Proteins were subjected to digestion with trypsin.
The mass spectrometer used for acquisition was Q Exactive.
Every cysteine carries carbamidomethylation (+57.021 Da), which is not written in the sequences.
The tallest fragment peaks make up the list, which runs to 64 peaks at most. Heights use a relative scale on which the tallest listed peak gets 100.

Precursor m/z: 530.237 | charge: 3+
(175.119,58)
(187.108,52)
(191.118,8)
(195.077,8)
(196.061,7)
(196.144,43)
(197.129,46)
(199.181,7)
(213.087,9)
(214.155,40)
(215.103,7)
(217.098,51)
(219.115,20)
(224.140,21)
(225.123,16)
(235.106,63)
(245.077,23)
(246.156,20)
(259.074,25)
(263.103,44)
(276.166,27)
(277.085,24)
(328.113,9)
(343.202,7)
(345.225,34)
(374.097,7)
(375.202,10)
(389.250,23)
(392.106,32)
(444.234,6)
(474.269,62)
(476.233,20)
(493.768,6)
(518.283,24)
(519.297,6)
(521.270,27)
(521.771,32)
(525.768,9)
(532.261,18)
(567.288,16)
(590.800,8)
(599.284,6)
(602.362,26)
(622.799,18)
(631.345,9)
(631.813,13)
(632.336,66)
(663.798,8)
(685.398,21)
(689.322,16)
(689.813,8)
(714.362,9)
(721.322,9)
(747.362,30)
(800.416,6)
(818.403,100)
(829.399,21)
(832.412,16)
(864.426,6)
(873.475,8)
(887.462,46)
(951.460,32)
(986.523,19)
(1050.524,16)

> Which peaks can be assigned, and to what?
175.119 y1, 246.156 y2, 345.225 y3, 474.269 y4, 602.362 y5, 375.202 y6²⁺, 864.426 y7, 951.460 y8, 476.233 y8²⁺, 1050.524 y9, 525.768 y9²⁺, 599.284 y10²⁺, 721.322 y12²⁺, 263.103 b2, 685.398 y6-CH4SO, 343.202 y6-CH4SO²⁺, 887.462 y8-CH4SO, 444.234 y8-CH4SO²⁺, 986.523 y9-CH4SO, 493.768 y9-CH4SO²⁺, 567.288 y10-CH4SO²⁺, 689.322 y12-CH4SO²⁺, 235.106 a2

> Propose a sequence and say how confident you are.
FDEM[+15.9949]VSDM[+15.9949]KEVAR
Assignment confidence: secure, 99%

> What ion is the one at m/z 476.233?
mz=476.233; ion=y8²⁺; description=the last 8 residues (SDMKEVAR), charge 2+

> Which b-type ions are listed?
b2.

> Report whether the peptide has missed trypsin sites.
1 altogether: after K9.

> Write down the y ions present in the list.
y1, y2, y3, y4, y5, y6, y7, y8, y9, y10 and y12.